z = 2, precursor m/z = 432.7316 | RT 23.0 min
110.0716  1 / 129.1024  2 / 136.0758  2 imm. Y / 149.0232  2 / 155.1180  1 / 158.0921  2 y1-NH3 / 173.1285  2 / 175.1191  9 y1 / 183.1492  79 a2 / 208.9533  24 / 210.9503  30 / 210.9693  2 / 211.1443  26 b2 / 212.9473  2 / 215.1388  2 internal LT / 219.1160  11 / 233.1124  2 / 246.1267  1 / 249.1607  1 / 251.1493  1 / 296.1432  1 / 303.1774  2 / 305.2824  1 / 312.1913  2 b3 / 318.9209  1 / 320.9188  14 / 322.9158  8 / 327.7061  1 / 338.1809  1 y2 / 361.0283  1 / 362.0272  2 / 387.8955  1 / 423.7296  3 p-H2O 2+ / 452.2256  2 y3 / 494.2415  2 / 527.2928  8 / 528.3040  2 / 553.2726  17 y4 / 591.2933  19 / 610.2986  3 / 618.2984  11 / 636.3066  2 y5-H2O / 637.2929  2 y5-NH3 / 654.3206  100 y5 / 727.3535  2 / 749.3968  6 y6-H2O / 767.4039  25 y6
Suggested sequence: PLTTNYR
P(correct): 99%
PTMs: none | Error: -1.7 ppm | Neutral mass: 863.449 Da | Order taken from the database: none

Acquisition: Sample species: Homo sapiens. Fragmentation used: HCD.